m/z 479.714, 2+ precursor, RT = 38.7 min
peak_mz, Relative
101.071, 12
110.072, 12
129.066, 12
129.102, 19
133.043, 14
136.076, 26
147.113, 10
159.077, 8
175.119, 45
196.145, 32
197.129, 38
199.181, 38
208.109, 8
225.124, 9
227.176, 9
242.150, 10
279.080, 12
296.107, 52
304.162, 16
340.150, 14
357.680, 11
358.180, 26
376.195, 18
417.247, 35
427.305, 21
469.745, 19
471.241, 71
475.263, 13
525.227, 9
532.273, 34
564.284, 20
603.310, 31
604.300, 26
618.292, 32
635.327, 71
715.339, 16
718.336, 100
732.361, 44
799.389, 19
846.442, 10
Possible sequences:
#1 C[+57.0215]YANQFR, 95%
PTMs: carbamidomethylation on C1
Backbone bonds with an ion: 3 of 6
Source protein: Terribly reduced optic lobes, isoform BD (trol, A0ACD4DAU3)
Location: 1252-1258
Observed mass: 957.413 Da
Peak assignments: 101.071 is Imm-Q, 133.043 is a1, 136.076 is Imm-Y, 175.119 is y1, 296.107 is a2, 564.284 is y4, 618.292 is y5-NH3, 635.327 is y5
Probable co-eluting peptide: QIDADIER/2 at m/z 480.24, with 242.150 is b2, 304.162 is y2, 417.247 is y3, 532.273 is y4, 603.310 is y5, 718.336 is y6

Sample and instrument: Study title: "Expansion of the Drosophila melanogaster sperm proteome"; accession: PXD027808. Organism: Drosophila melanogaster. Sample conditions: strain: w1118; material: sperm from seminal vesicles; time: 7 days old; medium: cornmeal medium. Enzyme: trypsin. MS used: Q Exactive.